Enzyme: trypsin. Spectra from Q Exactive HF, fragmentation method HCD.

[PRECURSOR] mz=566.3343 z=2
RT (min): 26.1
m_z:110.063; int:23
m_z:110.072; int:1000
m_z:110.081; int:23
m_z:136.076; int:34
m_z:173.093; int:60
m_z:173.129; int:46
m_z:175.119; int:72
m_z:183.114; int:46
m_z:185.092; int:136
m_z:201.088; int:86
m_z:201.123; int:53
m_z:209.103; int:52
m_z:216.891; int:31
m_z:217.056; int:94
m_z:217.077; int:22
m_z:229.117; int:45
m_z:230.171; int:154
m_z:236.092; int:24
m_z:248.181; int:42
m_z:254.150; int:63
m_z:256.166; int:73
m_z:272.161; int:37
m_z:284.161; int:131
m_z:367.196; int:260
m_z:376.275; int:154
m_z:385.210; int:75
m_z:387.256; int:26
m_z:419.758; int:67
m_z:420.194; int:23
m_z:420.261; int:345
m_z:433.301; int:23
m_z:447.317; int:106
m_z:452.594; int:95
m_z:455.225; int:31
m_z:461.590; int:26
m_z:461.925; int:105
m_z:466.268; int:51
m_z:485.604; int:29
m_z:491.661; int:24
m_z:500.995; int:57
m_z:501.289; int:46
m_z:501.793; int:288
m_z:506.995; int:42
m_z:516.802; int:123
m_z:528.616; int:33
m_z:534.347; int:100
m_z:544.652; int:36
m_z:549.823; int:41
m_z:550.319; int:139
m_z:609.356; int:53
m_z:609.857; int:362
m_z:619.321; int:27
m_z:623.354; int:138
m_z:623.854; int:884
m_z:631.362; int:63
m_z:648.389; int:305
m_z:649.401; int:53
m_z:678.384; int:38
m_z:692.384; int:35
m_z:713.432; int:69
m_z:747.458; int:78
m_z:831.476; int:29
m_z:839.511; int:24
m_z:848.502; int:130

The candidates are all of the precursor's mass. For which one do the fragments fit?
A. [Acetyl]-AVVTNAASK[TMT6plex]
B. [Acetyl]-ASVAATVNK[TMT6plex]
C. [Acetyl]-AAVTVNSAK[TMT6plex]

C, sequence [Acetyl]-AAVTVNSAK[TMT6plex]. Matched b and y ion counts: 2 for A, 2 for B and 9 for C.

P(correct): 99%
Peak annotations: b2 at 185.092; tag ion at 230.171; internal-AVT-H2O at 254.150; a3 at 256.166; internal-AVT at 272.161; b3 at 284.161; b4-H2O at 367.196; y1 at 376.275; b4 at 385.210; y2 at 447.317; b5-H2O at 466.268; y3 at 534.347; y4-NH3 at 631.362; y4 at 648.389; y5 at 747.458; y6-NH3 at 831.476; y6 at 848.502